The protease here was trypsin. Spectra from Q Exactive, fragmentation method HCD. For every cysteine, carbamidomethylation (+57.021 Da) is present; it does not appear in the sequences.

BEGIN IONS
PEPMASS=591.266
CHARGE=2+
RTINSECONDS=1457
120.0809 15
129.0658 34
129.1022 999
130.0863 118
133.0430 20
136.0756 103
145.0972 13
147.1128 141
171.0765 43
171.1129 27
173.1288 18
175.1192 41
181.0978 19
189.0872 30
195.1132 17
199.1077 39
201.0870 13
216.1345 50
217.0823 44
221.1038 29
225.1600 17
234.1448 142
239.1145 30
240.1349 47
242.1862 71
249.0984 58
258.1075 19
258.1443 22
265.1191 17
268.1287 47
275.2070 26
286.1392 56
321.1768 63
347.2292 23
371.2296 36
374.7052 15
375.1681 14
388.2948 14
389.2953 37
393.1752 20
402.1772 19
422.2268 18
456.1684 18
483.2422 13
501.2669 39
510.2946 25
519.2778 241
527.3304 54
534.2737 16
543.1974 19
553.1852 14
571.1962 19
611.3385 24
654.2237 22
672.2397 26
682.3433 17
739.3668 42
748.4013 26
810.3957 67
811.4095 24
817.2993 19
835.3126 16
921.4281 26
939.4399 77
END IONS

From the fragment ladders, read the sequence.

The precursor at m/z 591.266 with charge 2+ has a neutral mass of 1180.517 Da.

y ions, from the C-terminus, starting at water plus a proton (19.018):
y1 147.1128: +128.0950 = K
y2 234.1448: +87.0320 = S
y3 347.2292: +113.0844 = L/I
y4 510.2946: +163.0654 = Y
y5 611.3385: +101.0439 = T
y6 748.4013: +137.0628 = H
Last y ion to MH+: 433.12 = residues left unassigned

b ladder (N-terminus first), start = proton (1.007):
b2 217.0823: +216.0750 = tentatively D + T, or E + S, order unknown
b? 571.1962: +354.1139 = residues left unassigned
b? 672.2397: +101.0435 = T
b? 835.3126: +163.0729 = Y
What is left from the last b ion to MH+ less water: 328.20 = residues left unassigned

Between the cleavages of b 217.0823 and y 748.4013, by the precursor mass: 217.05 = tentatively C(+57.02) + G, order unknown

Result: <216.0750><217.05>HTYLSK, incomplete where a mass is shown. L is written for L/I.

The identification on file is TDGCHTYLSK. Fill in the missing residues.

- TD: calculated 216.075, observed 216.0750
- GC[Carbamidomethyl]: calculated 217.052, observed 217.05
The peptide's calculated mass is 1180.518 Da.

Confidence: 0.99
Fragment assignments: y(1) 147.1128; y(2) 234.1448; y(3) 347.2292; y(4) 510.2946; y(5) 611.3385; y(6) 748.4013; y(6) 2+ 374.7052; b(2) 217.0823; b(5) 571.1962; b(6) 672.2397; b(7) 835.3126; y(1)-H2O 129.1022; y(1)-NH3 130.0863; y(2)-H2O 216.1345; b(5)-H2O 553.1852; b(6)-H2O 654.2237; b(7)-H2O 817.2993; a(2) 189.0872; a(5) 543.1974; internal HTY 402.1772; internal GCHT 456.1684; immonium C(cam) 133.0430; immonium Y 136.0756
Probable co-eluting peptide: LKEAGYPTSSK (2+, m/z 590.81): b(2) 242.1862; y(3) 321.1768; b(3) 371.2296; y(4) 422.2268; y(5) 519.2778; y(6) 682.3433; y(7) 739.3668; y(8) 810.3957; y(9) 939.4399